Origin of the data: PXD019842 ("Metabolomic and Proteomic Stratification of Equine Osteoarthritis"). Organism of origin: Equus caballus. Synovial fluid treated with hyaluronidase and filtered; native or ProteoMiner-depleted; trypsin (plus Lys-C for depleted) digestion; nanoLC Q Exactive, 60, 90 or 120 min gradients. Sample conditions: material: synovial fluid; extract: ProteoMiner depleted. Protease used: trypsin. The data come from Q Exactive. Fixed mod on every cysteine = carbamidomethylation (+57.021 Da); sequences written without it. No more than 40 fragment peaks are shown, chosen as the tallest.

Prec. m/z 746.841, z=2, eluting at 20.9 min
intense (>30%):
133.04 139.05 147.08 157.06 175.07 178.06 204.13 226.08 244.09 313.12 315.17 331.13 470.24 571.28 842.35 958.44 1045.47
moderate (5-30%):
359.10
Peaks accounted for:
- 1045.47: y9
- 331.13: b4-H2O
- 175.07: b2
- 244.09: b3-H2O
- 147.08: a2
- 470.24: y4
- 571.28: y5
- 204.13: y2
- 133.04: imm(C(cam))
- 315.17: y3-H2O
- 157.06: b2-H2O
- 958.44: y8
Suggested sequence: SSSSVSCQVTHQ[+0.9840]GK
Match probability: 0.85
Mods: deamidation on Q12
Formula: C58H97N19O25S
Calculated monoisotopic mass: 1491.6624 Da
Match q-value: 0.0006
Source protein: Immmunoglobulin lambda light chain variable region (IGL, A0A0A1E6M0)
Taxon: Equus caballus
Stretches of unproven order: S3-V5, C7-V9, H11-Q12, G13-K14